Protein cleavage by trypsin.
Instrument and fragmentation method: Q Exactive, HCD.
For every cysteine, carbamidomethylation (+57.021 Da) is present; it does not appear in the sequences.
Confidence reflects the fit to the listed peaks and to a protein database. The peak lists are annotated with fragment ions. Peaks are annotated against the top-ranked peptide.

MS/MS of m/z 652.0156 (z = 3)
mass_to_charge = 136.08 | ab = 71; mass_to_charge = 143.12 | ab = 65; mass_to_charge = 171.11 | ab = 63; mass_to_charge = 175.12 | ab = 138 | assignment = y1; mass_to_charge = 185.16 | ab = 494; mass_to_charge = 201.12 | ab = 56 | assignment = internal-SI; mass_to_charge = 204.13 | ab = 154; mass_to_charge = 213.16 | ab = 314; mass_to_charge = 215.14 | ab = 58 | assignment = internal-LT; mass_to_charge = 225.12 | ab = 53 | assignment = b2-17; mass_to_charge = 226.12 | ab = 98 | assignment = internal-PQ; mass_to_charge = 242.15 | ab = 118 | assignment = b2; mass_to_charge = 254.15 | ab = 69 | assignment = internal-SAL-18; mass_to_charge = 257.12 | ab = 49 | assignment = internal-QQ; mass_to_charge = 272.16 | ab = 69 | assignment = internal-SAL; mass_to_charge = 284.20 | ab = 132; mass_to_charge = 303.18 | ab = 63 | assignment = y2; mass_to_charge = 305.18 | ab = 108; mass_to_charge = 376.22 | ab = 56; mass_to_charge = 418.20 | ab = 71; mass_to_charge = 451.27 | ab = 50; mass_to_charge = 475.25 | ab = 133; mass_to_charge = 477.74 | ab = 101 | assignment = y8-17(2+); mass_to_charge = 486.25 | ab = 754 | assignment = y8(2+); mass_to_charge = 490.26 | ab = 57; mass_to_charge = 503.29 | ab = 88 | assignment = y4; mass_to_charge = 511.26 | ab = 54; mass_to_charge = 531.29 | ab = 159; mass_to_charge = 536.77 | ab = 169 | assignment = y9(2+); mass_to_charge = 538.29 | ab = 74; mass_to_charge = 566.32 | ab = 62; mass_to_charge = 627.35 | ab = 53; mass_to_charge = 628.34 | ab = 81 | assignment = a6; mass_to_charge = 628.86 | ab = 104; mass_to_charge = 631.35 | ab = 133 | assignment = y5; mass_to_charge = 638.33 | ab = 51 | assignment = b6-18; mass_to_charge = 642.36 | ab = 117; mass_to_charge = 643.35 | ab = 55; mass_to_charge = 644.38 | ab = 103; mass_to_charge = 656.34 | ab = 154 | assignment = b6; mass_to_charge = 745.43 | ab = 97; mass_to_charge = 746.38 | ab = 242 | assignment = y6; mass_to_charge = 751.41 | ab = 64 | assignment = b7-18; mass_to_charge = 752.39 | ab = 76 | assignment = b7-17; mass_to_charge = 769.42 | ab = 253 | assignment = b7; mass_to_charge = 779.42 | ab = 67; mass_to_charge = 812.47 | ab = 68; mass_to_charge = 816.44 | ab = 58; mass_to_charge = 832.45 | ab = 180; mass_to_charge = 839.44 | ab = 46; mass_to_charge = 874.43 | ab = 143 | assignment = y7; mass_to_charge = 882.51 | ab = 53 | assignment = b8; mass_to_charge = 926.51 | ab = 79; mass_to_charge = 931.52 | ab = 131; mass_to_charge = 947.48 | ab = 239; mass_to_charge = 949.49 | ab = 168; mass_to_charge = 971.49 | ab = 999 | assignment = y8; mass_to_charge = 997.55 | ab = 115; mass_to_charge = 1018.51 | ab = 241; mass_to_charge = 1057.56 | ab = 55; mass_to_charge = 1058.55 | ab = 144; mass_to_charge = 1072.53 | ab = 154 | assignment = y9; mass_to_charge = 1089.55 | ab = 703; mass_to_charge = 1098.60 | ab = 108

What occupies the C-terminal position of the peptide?
Arginine [R].

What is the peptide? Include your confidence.
- LQQQSALLTPQDQSIQR (firm)

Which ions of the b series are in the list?
b2, b6, b7 and b8.

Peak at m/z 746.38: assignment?
m/z 746.38 is y6: the last 6 residues (DQSIQR), charge 1+.

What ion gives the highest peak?
Peak m/z 971.49 -> y8: the last 8 residues (PQDQSIQR), charge 1+.